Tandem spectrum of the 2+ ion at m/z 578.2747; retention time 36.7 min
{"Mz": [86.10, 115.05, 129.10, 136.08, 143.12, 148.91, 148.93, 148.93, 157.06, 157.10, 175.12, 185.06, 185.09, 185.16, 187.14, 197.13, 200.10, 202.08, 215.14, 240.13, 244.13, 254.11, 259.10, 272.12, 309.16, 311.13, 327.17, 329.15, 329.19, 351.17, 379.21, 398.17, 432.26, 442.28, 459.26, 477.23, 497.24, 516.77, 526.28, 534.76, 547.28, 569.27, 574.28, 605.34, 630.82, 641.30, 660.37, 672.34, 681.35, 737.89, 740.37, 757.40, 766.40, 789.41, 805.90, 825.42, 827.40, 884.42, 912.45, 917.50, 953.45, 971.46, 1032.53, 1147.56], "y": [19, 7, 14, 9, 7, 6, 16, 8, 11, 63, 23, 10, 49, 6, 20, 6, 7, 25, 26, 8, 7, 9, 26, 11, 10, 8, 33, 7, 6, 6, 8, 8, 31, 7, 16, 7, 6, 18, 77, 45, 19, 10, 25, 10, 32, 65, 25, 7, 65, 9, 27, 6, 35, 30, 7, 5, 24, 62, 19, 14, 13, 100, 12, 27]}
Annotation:
y1 +R: 175.12
y3 +GF: 379.21
y4 +F: 526.28
y5 +D: 641.30
y6 +V: 740.37
y7 +S: 827.40
y8 +G: 884.42
y9 +S: 971.46
y10++ +P: 534.76
b2 +SP: 185.09
b3 +S: 272.12
b4 +G: 329.15
y9-H2O: 953.45
y9-H2O++: 477.23
b3-H2O: 254.11
b4-H2O: 311.13
b5-H2O: 398.17
b6-H2O: 497.24
a2: 157.10
a3: 244.13
precursor-H2O++: 569.27
Rank 1: SPSGSVDFGFR
Assignment confidence: 0.99
Other possibilities: n/a
Mods: none; Molecular formula: C51H74N14O17; Calculated mass: 1154.5356 Da; Cleavages seen: 9 of 10

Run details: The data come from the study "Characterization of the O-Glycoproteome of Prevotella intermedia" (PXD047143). Sample from Prevotella intermedia ATCC 25611 = DSM 20706. Recorded for this sample: strain: ATCC 25611. Protease used: trypsin. The experiment used Orbitrap Fusion Lumos as its mass spectrometer.